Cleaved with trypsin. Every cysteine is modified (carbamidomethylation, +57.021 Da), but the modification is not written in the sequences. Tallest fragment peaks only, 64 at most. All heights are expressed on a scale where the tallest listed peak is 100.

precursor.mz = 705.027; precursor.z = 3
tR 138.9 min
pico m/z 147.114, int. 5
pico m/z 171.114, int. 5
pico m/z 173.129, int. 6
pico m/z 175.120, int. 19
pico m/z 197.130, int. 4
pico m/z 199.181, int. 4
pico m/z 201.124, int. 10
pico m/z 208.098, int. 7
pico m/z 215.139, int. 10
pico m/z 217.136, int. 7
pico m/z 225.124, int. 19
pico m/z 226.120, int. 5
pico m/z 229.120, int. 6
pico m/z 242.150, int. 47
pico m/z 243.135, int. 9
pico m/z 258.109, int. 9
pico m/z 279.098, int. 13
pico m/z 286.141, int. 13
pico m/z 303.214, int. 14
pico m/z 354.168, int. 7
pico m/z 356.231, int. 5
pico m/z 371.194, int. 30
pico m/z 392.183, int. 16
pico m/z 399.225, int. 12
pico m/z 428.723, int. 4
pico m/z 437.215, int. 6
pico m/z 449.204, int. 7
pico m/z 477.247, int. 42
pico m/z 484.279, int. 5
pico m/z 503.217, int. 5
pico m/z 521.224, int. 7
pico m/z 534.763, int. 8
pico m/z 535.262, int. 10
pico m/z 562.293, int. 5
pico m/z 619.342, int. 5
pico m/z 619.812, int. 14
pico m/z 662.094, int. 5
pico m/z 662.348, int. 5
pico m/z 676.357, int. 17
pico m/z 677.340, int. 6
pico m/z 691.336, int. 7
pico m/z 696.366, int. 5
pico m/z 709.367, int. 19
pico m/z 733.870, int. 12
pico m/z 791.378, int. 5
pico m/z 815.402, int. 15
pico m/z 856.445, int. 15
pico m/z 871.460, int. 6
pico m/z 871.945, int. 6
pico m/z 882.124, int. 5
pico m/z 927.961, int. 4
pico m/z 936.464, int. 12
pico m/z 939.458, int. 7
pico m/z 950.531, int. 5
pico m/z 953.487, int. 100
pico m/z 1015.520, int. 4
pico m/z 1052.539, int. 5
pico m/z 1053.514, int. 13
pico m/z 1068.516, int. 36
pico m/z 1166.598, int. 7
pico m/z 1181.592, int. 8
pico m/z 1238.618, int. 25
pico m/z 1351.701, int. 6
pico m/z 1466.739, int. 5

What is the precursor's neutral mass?
2112.059 Da, found by subtracting 1.00728 from the m/z and multiplying the difference by 3.

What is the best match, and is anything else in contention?
1) LQELYDLGIDPFGSKFDR (99%)

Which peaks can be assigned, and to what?
953.487 y8
242.150 b2
477.247 y8++
1068.516 y9
371.194 b3
1238.618 y11
709.367 y6
225.124 b2-NH3
175.120 y1
676.357 y12++
392.183 int(LYD)
815.402 y14++
856.445 y7
619.812 y11++
279.098 int(YD)
286.141 int(DLG)
733.870 y13++
936.464 y16++
399.225 int(DLGI)
201.124 int(DL-CO)
215.139 int(EL-CO)
535.262 y9++ isotope
243.135 int(EL)
258.109 int(QE)
534.763 y9++
1181.592 y10
521.224 int(ELYD)
354.168 b3-NH3
449.204 int(YDLG)
229.120 int(DL)
1351.701 y12
871.945 y15++
437.215 y3
1466.739 y13
171.114 int(LG)
484.279 b4
927.961 y16-NH3++
428.723 y7++